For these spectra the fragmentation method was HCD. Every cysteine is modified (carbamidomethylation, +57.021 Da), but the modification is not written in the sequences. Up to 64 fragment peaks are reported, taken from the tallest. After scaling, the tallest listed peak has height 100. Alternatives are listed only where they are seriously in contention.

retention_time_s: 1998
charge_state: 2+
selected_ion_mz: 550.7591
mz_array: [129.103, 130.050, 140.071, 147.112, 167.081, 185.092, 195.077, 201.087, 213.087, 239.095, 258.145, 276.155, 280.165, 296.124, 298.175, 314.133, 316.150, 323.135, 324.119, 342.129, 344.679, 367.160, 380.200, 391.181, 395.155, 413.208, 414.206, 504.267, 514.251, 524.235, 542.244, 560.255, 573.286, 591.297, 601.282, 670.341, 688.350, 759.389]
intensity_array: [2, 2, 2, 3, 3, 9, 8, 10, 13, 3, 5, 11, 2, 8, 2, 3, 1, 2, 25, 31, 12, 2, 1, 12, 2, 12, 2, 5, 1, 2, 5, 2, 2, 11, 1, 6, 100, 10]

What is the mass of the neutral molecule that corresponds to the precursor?
A neutral mass of 1099.504 Da follows from (m/z − 1.00728) × 2.

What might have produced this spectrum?
[Gln->pyro-Glu]-QTEAPSIDEK - confident, 99%

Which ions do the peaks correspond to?
y1-H2O 129.103, y1 147.112, a2 185.092, b2-H2O 195.077, int(EA) 201.087, b2 213.087, y2-H2O 258.145, y2 276.155, int(PSI-H2O) 280.165, int(PSI) 298.175, a3 314.133, int(SID) 316.150, b3-H2O 324.119, b3 342.129, y6(2+) 344.679, y7(2+) 380.200, y3 391.181, b4-H2O 395.155, y4 504.267, prec-NH3(2+) 542.244, y5-H2O 573.286, y5 591.297, y6-H2O 670.341, y6 688.350, y7 759.389